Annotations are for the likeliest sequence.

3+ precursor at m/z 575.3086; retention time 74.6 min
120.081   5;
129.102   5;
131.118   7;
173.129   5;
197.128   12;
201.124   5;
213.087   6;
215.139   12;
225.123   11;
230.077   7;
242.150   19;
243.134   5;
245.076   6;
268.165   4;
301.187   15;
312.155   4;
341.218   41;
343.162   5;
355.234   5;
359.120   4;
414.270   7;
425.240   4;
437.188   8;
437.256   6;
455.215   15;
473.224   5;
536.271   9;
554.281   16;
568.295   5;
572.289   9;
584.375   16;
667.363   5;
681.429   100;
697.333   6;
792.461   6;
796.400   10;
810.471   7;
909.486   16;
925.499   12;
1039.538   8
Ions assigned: 301.187: y3 +GPK, 414.270: y4 +L, 584.375: y6 +GL, 681.429: y7 +P, 341.218: y7²⁺, 810.471: y8 +E, 925.499: y9 +D, 1039.538: y10 +N, 243.134: b2 +EL, 473.224: b4 +ET, 572.289: b5 +V, 129.102: y1-H2O, 792.461: y8-H2O, 225.123: b2-H2O, 455.215: b4-H2O, 554.281: b5-H2O, 667.363: b6-H2O, 215.139: a2, 173.129: int. TV-CO, 201.124: int. TV, 230.077: int. ND, 245.076: int. DE, 268.165: int. PGL, 343.162: int. LND, 359.120: int. NDE
Suggested sequence: ELETVLNDEPGLLGPK (0.99)
Modifications: none; Molecular formula: C76H126N18O27; Theoretical neutral mass: 1722.9040 Da; Mass error: -0.0 ppm; Protein's organism: Rattus norvegicus; Order not fixed by the main ion series: E1-L2, E3-T4, G11-L12, G14-K16

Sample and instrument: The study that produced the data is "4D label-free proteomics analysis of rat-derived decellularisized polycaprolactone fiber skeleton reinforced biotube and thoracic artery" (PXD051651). The biological source of the sample is Rattus norvegicus. The study profiles the proteins in two decellularized rat-derived scaffolds to judge their capacity to induce vascular regeneration as vascular grafts. It compares a decellularized polycaprolactone fiber skeleton reinforced biotube with decellularized thoracic artery using label-free proteomics. Experimental condition: material: decellularized polycaprolactone fiber reinforced biotube. Digestion was done with trypsin. Fragment spectra were generated by HCD and measured on Orbitrap Fusion.